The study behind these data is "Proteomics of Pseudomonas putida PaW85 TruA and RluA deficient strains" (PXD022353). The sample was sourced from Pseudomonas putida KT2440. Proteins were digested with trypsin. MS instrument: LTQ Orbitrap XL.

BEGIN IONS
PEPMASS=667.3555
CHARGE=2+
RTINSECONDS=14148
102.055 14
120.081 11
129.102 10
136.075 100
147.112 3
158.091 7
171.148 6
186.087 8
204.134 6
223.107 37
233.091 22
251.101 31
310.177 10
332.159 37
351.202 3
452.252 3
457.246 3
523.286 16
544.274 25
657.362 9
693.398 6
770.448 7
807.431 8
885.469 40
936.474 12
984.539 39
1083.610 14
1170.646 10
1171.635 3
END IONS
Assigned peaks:
* 120.081 = F immonium
* 129.102 = y1-H2O
* 136.075 = Y immonium
* 147.112 = y1
* 223.107 = a2
* 233.091 = b2-H2O
* 251.101 = b2
* 310.177 = y2
* 332.159 = b3-H2O
* 457.246 = y3
* 544.274 = y4
* 657.362 = y5
* 770.448 = y6
* 885.469 = y7
* 984.539 = y8
* 1083.610 = y9
* 1170.646 = y10
Hits:
1. YSVVDLLSFYK (confidence 99%)
PTMs: none | Formula: C65H96N12O18 | Theoretical neutral mass: 1332.6966 Da | Share of listed intensity explained: 82% | Source protein: Metal-pseudopaline receptor CntO (PP_3155, Q88I46) | Location: 655-665 | Protein's organism: Pseudomonas putida